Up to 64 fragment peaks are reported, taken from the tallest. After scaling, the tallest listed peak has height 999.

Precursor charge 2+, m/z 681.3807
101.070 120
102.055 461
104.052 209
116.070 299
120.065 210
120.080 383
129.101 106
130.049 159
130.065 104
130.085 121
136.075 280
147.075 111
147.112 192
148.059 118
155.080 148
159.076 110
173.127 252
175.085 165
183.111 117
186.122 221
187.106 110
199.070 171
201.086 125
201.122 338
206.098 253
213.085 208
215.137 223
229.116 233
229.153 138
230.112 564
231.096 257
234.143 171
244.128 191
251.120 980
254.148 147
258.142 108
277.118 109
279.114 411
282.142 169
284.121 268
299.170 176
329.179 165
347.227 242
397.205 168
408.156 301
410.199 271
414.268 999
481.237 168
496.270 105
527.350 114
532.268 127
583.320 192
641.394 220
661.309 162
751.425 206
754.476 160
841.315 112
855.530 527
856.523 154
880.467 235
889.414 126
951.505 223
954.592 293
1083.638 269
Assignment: MFEVTINIPGLK
Certainty: near certain, 99%
Modified residues: none
Chemical formula: C63H104N14O17S
Monoisotopic mass: 1360.7425 Da
Bond coverage: 8 of 11
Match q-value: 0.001
Protein: Uncharacterized protein (GXM18_27315, A0ABX6J1P8)
Organism: Blautia producta
Precursor neutral mass: 1360.747 Da
Order not shown by the fragments: M1-F2, P9-L11
Labelled peaks: 102.06 (imm(E)) | 104.05 (imm(M)) | 120.08 (imm(F)) | 129.10 (y1-H2O) | 130.09 (y1-NH3) | 147.11 (y1) | 251.12 (a2) | 279.11 (b2) | 329.18 (internal TIN) | 408.16 (b3) | 414.27 (y4) | 527.35 (y5) | 641.39 (y6) | 754.48 (y7) | 855.53 (y8) | 954.59 (y9) | 1083.64 (y10)

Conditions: Sample from Blautia producta ATCC 27340 = DSM 2950. The sample: strain: DSM 2950; genome: CP039126; material: cells; time: exponential phase; medium: YCFA; extract: low-molecular-weight fraction, basic depletion (ACN/TEAB). Digestion was done with trypsin. Acquired with HCD fragmentation.